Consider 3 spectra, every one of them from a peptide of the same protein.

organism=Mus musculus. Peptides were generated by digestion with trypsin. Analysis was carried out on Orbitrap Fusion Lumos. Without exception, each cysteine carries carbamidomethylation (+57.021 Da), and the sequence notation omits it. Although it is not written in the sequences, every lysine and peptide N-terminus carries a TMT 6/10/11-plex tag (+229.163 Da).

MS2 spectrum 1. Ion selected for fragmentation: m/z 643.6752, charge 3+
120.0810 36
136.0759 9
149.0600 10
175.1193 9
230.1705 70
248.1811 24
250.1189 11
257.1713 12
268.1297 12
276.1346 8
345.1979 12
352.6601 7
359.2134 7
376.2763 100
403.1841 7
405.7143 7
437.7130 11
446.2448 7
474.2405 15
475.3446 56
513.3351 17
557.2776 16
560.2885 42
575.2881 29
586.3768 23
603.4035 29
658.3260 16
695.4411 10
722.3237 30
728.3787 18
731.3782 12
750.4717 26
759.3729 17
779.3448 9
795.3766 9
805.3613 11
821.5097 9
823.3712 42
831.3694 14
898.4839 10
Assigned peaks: y1+ +K at 376.2763, y2+ +V at 475.3446, y3+ +Q at 603.4035, y4+ +F at 750.4717, y5+ +A at 821.5097, b1+ +D at 345.1979, b2+ +E at 474.2405, b3+ +T at 575.2881, b4+ +M[Oxidation] at 722.3237, b5+ +T at 823.3712, y3-NH3+ at 586.3768, b3-H2O+ at 557.2776, b4-CH4SO+ at 658.3260, b5-CH4SO+ at 759.3729, b5-H2O+ at 805.3613, a2+ at 446.2448, a5+ at 795.3766, internal FQ at 276.1346, imm(F) at 120.0810, whole tag at 230.1705
ID: DETM[Oxidation]TPSTAFQVK, very strong

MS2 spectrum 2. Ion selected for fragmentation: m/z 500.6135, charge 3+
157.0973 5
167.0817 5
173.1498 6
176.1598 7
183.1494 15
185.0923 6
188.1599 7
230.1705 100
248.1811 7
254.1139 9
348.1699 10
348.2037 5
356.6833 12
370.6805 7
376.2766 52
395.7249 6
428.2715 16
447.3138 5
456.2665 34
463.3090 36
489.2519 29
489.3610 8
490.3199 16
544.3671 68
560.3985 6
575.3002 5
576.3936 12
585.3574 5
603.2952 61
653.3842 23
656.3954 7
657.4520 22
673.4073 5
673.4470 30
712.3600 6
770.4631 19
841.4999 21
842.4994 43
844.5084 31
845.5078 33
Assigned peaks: y1+ +K at 376.2766, y2+ +S at 463.3090, y3+ +I at 576.3936, y4+ +P at 673.4470, b3+ +GSD at 489.2519, b4+ +N at 603.2952, b5++ +H at 370.6805, a4+ at 575.3002, whole tag at 230.1705
ID: GSDNHSPISK, very strong

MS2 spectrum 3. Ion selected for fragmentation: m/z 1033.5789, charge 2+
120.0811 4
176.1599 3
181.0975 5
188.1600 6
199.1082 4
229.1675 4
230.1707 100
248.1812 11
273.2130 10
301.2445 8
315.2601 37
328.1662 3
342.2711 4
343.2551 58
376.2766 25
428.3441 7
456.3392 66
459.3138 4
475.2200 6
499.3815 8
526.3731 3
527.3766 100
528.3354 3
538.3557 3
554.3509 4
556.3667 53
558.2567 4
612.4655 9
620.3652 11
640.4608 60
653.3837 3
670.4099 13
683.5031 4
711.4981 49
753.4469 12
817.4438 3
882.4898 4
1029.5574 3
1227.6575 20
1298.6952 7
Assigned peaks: y1+ +K at 376.2766, y3+ +PM[Oxidation] at 620.3652, b1+ +I at 343.2551, b2+ +L at 456.3392, b3+ +A at 527.3766, b4+ +L at 640.4608, b5+ +A at 711.4981, y2-CH4SO+ at 459.3138, y3-CH4SO+ at 556.3667, y4-CH4SO+ at 670.4099, y5-CH4SO+ at 817.4438, a1+ at 315.2601, a2+ at 428.3441, a3+ at 499.3815, a4+ at 612.4655, a5+ at 683.5031, internal PT-H2O at 181.0975, internal PT at 199.1082, internal PTFE at 475.2200, imm(F) at 120.0811, whole tag at 230.1707
ID: ILALAPTFEM[Oxidation]NPM[Oxidation]K, very strong

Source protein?
Contactin-1 (Cntn1, P12960).

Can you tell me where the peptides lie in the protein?
ILALAPTFEMNPMK (408-421), GSDNHSPISK (629-638), DETMTPSTAFQVK (773-785).

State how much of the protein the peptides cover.
covered=37; length=1020 residues; coverage=4%